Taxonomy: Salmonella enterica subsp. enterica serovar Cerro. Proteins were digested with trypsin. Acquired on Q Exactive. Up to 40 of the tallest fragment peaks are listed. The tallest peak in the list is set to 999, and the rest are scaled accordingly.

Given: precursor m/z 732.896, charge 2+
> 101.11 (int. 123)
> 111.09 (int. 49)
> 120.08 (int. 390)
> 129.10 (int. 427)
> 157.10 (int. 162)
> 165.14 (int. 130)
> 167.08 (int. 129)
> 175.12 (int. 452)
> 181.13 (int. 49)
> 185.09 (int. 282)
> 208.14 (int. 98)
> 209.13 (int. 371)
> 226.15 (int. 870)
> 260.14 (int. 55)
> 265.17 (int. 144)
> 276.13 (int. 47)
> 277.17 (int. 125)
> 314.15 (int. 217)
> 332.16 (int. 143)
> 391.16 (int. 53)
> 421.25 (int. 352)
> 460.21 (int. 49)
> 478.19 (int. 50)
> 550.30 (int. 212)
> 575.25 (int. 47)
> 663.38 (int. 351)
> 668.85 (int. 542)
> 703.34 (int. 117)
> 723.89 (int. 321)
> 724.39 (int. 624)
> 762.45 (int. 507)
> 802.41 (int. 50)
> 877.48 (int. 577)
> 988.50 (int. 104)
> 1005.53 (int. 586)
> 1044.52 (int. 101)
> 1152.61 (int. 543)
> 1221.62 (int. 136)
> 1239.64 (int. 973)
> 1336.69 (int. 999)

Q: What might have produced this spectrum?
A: KPSFQDVLEFVR, 0.99

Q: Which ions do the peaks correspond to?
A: 1336.69 is y11, 1239.64 is y10, 226.15 is b2, 724.39 is p-NH3++, 1005.53 is y8, 877.48 is y7, 1152.61 is y9, 668.85 is y11++, 762.45 is y6, 175.12 is y1, 120.08 is Imm-F, 209.13 is b2-NH3, 421.25 is y3, 663.38 is y5, 723.89 is p-H2O++, 185.09 is internal-PS, 314.15 is internal-PSF-H2O, 550.30 is y4, 157.10 is internal-PS-CO, 332.16 is internal-PSF, 1221.62 is y10-H2O, 167.08 is internal-PS-H2O, 101.11 is a1, 703.34 is b6, 988.50 is y8-NH3, 208.14 is b2-H2O, 391.16 is internal-FQD, 478.19 is internal-SFQD, 802.41 is b7, 460.21 is internal-PSFQ, 276.13 is internal-FQ

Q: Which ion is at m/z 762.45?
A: At m/z 762.45 the ion is y6, which denotes the last 6 residues (VLEFVR), charge 1+.